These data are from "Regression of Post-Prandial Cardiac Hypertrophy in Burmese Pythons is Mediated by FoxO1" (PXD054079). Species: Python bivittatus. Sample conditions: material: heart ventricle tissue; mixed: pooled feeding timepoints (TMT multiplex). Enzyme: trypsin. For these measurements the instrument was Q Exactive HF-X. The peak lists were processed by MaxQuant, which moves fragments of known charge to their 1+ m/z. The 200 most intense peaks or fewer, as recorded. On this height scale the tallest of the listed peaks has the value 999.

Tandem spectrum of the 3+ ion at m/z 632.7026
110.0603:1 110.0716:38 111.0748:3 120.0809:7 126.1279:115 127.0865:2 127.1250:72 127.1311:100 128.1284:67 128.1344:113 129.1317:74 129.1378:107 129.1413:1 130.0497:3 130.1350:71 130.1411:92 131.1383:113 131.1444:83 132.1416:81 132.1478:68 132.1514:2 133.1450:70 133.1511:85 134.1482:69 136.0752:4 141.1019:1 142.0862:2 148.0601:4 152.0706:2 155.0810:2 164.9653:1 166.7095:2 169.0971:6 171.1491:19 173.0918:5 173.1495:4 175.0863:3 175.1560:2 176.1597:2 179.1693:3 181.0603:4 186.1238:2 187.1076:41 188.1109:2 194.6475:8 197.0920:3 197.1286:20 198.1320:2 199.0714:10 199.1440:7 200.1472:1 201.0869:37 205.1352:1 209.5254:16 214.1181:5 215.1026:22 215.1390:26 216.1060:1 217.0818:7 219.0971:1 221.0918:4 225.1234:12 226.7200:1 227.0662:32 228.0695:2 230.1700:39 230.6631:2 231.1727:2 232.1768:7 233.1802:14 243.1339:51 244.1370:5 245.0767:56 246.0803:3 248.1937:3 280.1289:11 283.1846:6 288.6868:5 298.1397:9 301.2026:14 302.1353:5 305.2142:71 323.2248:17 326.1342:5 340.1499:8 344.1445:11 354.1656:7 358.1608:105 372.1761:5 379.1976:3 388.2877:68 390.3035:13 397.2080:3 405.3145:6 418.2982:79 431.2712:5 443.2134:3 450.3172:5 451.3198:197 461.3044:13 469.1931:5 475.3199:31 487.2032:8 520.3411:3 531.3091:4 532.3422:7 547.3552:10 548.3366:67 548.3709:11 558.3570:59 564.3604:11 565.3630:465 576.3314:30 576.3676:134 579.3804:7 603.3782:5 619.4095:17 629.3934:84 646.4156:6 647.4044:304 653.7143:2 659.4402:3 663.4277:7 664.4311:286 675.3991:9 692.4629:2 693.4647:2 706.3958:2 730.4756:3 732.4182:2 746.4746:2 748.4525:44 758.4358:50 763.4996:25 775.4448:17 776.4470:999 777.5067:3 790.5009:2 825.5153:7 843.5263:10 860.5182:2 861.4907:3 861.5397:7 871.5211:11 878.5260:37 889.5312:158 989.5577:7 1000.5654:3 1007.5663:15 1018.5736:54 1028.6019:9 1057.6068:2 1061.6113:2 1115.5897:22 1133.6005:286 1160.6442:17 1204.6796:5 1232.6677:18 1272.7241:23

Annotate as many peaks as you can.
451.32 → y1
565.36 → y2
283.18 → y2++
664.43 → y3
763.50 → y4
878.53 → y5
1007.57 → y6
418.30 → b1
475.32 → b2
576.37 → b3
647.40 → b4
776.45 → b5
889.53 → b6
1018.57 → b7
1133.60 → b8
1232.67 → b9
547.36 → y2-H2O
548.34 → y2-NH3
746.47 → y4-NH3
860.52 → y5-H2O
989.56 → y6-H2O
558.36 → b3-H2O
629.39 → b4-H2O
758.44 → b5-H2O
871.52 → b6-H2O
1000.57 → b7-H2O
1115.59 → b8-H2O
390.30 → a1
548.37 → a3
619.41 → a4
748.45 → a5
861.54 → a6
1204.68 → a9
155.08 → internal TA-H2O
171.15 → internal VV-CO
173.09 → internal TA
186.12 → internal VN-CO
187.11 → internal DV-CO
199.14 → internal VV
201.09 → internal AE
214.12 → internal VN
215.10 → internal DV
215.14 → internal EI-CO
217.08 → internal ED-CO
225.12 → internal EI-H2O
227.07 → internal ED-H2O
243.13 → internal EI
245.08 → internal ED
302.14 → internal TAE
326.13 → internal EDV-H2O
340.15 → internal IED-H2O
344.14 → internal EDV
354.17 → internal EIE-H2O
358.16 → internal IED
372.18 → internal EIE
443.21 → internal AEIE
487.20 → internal EIED
305.21 → cleaved tag
126.13 → reporter ion
127.13 → reporter ion
127.13 → reporter ion
128.13 → reporter ion
128.13 → reporter ion
129.13 → reporter ion
129.14 → reporter ion
129.14 → reporter ion
130.14 → reporter ion
130.14 → reporter ion
131.14 → reporter ion
131.14 → reporter ion
132.14 → reporter ion
132.15 → reporter ion
132.15 → reporter ion
133.15 → reporter ion
133.15 → reporter ion
134.15 → reporter ion
188.11 → internal DV-CO 13C
200.15 → internal VV 13C
216.11 → internal DV 13C
228.07 → internal ED-H2O 13C
244.14 → internal EI 13C
246.08 → internal ED 13C

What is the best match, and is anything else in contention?
1. [+304.2071]-LGTAEIEDVVNK[+304.2071] 0.99

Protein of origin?
Acetyl-coenzyme A synthetase (LOC103052928, A0A9F5MVD7), residues 549 to 560.

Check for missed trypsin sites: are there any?
Count: 0.

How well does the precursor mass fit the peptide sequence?
Expected m/z 632.7026; deviation -0.1 ppm.